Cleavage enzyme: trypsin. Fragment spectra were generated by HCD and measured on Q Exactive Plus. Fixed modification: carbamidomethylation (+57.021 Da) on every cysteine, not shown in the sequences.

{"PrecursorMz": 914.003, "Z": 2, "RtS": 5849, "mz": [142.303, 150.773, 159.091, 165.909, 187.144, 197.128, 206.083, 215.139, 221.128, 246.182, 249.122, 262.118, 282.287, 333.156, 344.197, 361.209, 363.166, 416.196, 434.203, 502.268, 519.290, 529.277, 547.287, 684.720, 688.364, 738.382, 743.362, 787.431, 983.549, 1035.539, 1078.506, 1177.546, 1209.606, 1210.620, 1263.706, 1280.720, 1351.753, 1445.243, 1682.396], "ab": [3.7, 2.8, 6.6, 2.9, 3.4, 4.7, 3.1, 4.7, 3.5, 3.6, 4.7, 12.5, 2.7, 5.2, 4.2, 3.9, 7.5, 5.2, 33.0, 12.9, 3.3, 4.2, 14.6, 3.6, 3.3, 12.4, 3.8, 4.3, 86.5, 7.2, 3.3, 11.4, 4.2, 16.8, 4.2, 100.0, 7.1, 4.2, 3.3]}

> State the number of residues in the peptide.
Length: 17 residues.

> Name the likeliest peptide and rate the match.
ITFNAPTVPVVNNVDVK
Match probability: 0.99

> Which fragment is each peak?
y(2) 246.182
y(3) 361.209
y(6) 688.364
y(7) 787.431
y(9) 983.549
y(12) 1280.720
y(13) 1351.753
b(2) 215.139
b(5) 547.287
y(12)-NH3 1263.706
b(2)-H2O 197.128
b(3)-H2O 344.197
b(5)-H2O 529.277
a(2) 187.144
a(5) 519.290
int TF-CO 221.128
int TF 249.122
int FN 262.118
int FNA 333.156
int TFN 363.166
int TFNA 434.203